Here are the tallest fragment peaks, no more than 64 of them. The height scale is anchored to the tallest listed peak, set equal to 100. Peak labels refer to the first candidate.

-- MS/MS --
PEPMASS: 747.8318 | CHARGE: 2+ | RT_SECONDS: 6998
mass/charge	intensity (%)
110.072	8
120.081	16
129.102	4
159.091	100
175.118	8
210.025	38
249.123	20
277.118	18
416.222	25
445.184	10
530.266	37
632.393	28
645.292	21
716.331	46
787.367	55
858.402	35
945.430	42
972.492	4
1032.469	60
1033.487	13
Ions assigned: 175.12: y1 +R; 416.22: y4 +PGS; 530.27: y5 +N; 645.29: y6 +D; 716.33: y7 +A; 787.37: y8 +A; 858.40: y9 +A; 945.43: y10 +S; 1032.47: y11 +S; 277.12: b2 +EF; 445.18: b3-H2O; 249.12: a2; 120.08: imm. F; 159.09: imm. W
Leading candidate: EFWSSAAADNPGSR
Conf.: 99%
Mods: none
Molecular formula: C64H91N19O23
Intensity explained: 84%
Bond coverage: 10 of 13
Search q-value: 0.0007
Source protein: Microcin C transporter-periplasmic binding protein (yejA, Q88FF0)
Taxon: Pseudomonas putida
Order not shown by the fragments: E1-F2, P11-S13

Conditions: Sample source (organism): Pseudomonas putida KT2440. Conditions of this sample: strain: PaW85 (KT2440 isogenic); material: whole cells; genotype: wild type; medium: M9 glucose + casamino acids; time: mid-log phase. Digested with trypsin. Recorded on LTQ Orbitrap XL.